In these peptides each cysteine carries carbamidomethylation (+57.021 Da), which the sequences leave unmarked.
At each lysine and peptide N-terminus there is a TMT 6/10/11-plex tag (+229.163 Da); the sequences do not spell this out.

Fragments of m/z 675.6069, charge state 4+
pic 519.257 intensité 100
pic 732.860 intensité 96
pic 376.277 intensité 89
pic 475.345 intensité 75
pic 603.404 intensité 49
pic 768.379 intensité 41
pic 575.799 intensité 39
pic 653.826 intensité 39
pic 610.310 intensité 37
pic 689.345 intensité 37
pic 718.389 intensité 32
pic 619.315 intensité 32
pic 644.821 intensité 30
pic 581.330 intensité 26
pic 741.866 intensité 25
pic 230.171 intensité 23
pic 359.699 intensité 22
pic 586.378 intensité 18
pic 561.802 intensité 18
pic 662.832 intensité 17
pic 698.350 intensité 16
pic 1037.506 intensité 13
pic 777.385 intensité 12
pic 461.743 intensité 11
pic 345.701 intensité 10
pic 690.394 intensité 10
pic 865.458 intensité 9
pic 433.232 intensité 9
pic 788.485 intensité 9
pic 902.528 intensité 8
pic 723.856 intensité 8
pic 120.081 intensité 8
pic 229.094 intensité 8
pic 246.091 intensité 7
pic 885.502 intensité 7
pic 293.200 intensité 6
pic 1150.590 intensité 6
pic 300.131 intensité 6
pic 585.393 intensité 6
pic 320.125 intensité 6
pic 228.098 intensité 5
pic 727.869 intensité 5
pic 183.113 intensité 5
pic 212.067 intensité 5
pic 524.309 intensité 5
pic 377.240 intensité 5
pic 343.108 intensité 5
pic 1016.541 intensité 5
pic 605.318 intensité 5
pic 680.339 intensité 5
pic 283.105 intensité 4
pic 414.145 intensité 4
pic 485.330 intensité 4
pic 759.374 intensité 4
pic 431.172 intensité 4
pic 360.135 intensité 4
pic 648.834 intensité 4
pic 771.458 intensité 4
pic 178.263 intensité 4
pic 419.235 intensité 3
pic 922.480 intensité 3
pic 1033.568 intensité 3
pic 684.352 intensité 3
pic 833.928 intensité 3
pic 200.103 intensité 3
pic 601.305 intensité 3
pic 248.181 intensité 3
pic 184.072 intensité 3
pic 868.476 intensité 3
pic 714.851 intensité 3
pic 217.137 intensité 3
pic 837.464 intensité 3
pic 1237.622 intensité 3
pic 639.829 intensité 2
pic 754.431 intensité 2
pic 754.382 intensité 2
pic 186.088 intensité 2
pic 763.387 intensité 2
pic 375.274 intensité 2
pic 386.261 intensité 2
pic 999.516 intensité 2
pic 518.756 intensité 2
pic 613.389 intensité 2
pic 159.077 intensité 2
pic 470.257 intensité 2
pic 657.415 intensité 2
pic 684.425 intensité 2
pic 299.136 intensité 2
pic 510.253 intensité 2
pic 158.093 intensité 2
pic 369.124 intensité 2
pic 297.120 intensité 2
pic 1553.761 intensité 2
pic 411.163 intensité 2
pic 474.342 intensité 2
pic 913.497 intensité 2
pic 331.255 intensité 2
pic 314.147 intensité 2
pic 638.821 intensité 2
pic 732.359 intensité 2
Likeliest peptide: FFGHFGDLSSASAIMNNAQVK (99%)
Elemental formula: C116[13C]8H189N29[15N]2O34S
Mass error: +1.6 ppm
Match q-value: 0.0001
Stretches of unproven order: N17-A18
Ion assignments: 120.081: immonium F, 158.093: int NA-CO, 159.077: int SA, 186.088: int NA, 200.103: int AQ, 229.094: int NN, 230.171: tag ion, 246.091: int MN, 300.131: int NNA, 314.147: int NAQ, 320.125: int FGD, 359.699: b4^2+, 360.135: int MNN, 376.277: y1, 377.240: b1, 431.172: int MNNA, 433.232: b5^2+, 461.743: b6^2+, 475.345: y2, 510.253: b7-H2O^2+, 519.257: b7^2+, 524.309: b2, 575.799: b8^2+, 581.330: b3, 585.393: y3-H2O, 586.378: y3-NH3, 603.404: y3, 610.310: b9-H2O^2+, 619.315: b9^2+, 653.826: b10-H2O^2+, 657.415: y4-NH3, 662.832: b10^2+, 689.345: b11-H2O^2+, 690.394: a4, 698.350: b11^2+, 718.389: b4, 732.860: b12-H2O^2+, 741.866: b12^2+, 768.379: b13-H2O^2+, 771.458: y5-NH3, 777.385: b13^2+, 788.485: y5, 833.928: b14^2+, 837.464: a5, 865.458: b5, 885.502: y6-NH3, 902.528: y6, 922.480: b6, 1016.541: y7-NH3, 1033.568: y7, 1037.506: b7, 1150.590: b8, 1237.622: b9, 1553.761: b13

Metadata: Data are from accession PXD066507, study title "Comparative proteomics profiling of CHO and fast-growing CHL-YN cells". Sample source (organism): Cricetulus griseus. Recorded for this sample: tmt channels: CHO-K1-IgG cells, CHL-YN-IgG cells, lung tissue (triplicates); fraction: 24. Digest: trypsin. Precursors were fragmented using HCD; instrument: Orbitrap Fusion Lumos.